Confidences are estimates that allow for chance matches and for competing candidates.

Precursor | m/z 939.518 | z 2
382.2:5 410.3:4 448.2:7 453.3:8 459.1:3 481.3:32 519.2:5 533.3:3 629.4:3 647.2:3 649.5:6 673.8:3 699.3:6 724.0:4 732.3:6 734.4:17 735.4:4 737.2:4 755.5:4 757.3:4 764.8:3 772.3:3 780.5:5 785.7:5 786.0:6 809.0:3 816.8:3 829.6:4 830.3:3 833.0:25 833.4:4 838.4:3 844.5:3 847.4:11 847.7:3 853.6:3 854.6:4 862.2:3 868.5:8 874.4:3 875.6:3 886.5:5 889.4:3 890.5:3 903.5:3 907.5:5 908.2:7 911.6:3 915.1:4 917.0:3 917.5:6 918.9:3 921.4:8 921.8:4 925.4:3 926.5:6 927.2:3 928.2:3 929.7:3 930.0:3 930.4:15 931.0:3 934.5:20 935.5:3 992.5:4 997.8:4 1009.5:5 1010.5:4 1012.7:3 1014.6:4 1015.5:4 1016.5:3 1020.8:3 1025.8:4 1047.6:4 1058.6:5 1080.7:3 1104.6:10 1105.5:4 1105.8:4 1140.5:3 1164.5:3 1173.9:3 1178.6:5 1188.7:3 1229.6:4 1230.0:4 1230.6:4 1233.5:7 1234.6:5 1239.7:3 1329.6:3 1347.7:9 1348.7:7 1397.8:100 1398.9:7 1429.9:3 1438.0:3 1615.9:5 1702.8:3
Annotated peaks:
  886.5 y(8)
  1397.8 y(13)
  833.0 y(16) 2+ +PAV
  382.2 b(5)
  481.3 b(6) +V
  649.5 b(8) +PA
  992.5 b(11) +PFV
  1188.7 b(13) +PV
  453.3 a(6)
  930.4 precursor-H2O 2+
  1398.9 y(13) M+1
What it could be: {"AAAPAVPAPFVPVLTAEEK": "90%"}
PTMs: none; Formula: C88H140N20O25; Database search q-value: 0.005; From protein: Uncharacterized protein (AB1Y20_023301, A0AB34JDH2); Protein positions: 135-153; Organism: Prymnesium parvum; Order taken from the database: P4-A5, P7-A8, P9-V11, P12-V13, L14-K19

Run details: The sample comes from Prymnesium parvum. The protease here was trypsin. Acquisition details: instrument Orbitrap Fusion, fragmentation CID. MS2 resolution: low (0.5 m/z tolerance).